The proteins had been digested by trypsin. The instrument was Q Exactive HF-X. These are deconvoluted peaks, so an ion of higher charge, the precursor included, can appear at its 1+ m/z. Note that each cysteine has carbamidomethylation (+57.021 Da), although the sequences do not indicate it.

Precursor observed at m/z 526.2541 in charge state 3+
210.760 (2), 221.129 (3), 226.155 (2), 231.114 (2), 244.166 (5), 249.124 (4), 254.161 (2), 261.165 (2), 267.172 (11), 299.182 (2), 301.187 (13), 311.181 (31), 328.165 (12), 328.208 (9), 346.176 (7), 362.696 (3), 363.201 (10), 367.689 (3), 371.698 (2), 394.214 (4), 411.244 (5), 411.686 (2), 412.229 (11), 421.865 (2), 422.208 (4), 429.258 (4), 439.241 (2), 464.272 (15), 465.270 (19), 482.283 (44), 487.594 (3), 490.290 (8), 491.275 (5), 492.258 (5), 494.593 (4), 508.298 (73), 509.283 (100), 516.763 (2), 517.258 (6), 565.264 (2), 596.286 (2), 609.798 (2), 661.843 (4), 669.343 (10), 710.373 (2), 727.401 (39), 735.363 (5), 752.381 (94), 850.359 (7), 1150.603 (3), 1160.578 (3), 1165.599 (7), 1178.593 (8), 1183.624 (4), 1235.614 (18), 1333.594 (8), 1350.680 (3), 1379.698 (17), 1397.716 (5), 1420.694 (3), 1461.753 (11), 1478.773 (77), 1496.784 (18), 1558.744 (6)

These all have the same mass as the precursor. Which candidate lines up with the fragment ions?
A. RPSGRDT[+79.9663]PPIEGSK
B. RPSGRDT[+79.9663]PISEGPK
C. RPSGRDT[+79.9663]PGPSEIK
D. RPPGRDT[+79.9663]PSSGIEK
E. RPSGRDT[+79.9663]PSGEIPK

The answer is B. For the b and y ions, the match counts are 4 for A, 8 for B, 4 for C, 1 for D and 6 for E.

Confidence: 0.95
Matched peaks:
| m/z | ion |
|---|---|
| 244.166 | y2 |
| 301.187 | y3 |
| 517.258 | y5 |
| 727.401 | y7 |
| 254.161 | b2 |
| 669.343 | b6 |
| 850.359 | b7 |
| 1333.594 | b12 |
| 226.155 | y2-H2O |
| 710.373 | y7-NH3 |
| 661.843 | y13-H3PO4^2 |
| 752.381 | b7-H3PO4 |
| 565.264 | b10-H2O^2 |
| 1178.593 | b11-H3PO4 |
| 1235.614 | b12-H3PO4 |